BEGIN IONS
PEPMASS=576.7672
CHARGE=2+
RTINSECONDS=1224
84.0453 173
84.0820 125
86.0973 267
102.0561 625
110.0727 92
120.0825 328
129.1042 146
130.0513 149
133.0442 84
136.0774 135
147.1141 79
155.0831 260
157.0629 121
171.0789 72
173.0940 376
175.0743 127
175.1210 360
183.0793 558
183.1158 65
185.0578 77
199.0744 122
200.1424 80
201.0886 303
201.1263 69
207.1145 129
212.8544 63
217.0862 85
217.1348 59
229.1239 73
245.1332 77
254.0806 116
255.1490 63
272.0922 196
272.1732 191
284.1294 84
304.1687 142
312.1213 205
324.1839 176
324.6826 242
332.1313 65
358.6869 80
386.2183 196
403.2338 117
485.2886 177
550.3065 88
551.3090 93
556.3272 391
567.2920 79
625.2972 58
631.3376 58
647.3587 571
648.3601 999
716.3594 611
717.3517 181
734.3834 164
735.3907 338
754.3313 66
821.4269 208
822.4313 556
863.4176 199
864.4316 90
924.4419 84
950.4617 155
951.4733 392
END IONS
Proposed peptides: {"DSSFC[+57.0215]AVNPR": 0.99}
Modifications: carbamidomethylation on C5
Elemental formula: C47H73N15O17S
Mass error: +14.6 ppm
Bond coverage: 7 of 9
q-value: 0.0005
Protein: Coronin-1C (CORO1C, Q9ULV4)
Taxon: Homo sapiens
Neutral mass: 1151.520 Da
Fragment annotation: 175.1210 y1; 272.1732 y2; 386.2183 y3; 485.2886 y4; 556.3272 y5; 716.3594 y6; 358.6869 y6++; 950.4617 y8; 255.1490 y2-NH3; 185.0578 b2-H2O; 272.0922 b3-H2O; 175.0743 a2; 120.0825 immonium F; 133.0442 immonium C(cam)

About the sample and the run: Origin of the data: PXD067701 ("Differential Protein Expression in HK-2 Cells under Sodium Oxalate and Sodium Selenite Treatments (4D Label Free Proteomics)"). Organism(s): Homo sapiens. Sample conditions: strain: HK-2; material: cells. Cleaved with trypsin. These are HCD spectra acquired on Q Exactive.